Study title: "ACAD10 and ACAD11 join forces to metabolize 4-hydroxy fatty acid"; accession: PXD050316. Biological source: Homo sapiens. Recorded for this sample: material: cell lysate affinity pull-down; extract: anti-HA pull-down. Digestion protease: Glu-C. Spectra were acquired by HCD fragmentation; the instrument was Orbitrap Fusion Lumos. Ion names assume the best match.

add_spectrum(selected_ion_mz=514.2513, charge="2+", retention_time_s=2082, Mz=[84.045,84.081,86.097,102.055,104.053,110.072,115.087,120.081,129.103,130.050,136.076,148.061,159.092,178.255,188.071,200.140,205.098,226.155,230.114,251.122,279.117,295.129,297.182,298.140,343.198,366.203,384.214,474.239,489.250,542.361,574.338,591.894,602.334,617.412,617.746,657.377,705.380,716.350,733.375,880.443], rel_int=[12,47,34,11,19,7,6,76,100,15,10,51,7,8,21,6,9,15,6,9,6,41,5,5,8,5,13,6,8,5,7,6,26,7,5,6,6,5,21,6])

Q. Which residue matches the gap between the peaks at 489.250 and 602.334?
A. The spacing of 113.084 matches leucine or isoleucine (L/I), whose residue mass is 113.084.

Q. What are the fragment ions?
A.
| m/z | ion |
|---|---|
| 148.061 | y1 |
| 295.129 | y2 |
| 489.250 | b4 |
| 602.334 | b5 |
| 733.375 | b6 |
| 880.443 | b7 |
| 130.050 | y1-H2O |
| 716.350 | b6-NH3 |
| 574.338 | a5 |
| 705.380 | a6 |
| 230.114 | internal-TQ |
| 251.122 | internal-MF-CO |
| 279.117 | internal-MF |
| 343.198 | internal-TQI |
| 474.239 | internal-MTQI |
| 84.045 | E-H2O immonium |
| 84.081 | K-NH3 immonium |
| 86.097 | L/I immonium |
| 102.055 | E immonium |
| 104.053 | M immonium |
| 120.081 | F immonium |

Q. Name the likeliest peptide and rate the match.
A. KMTQIMFE [0.99]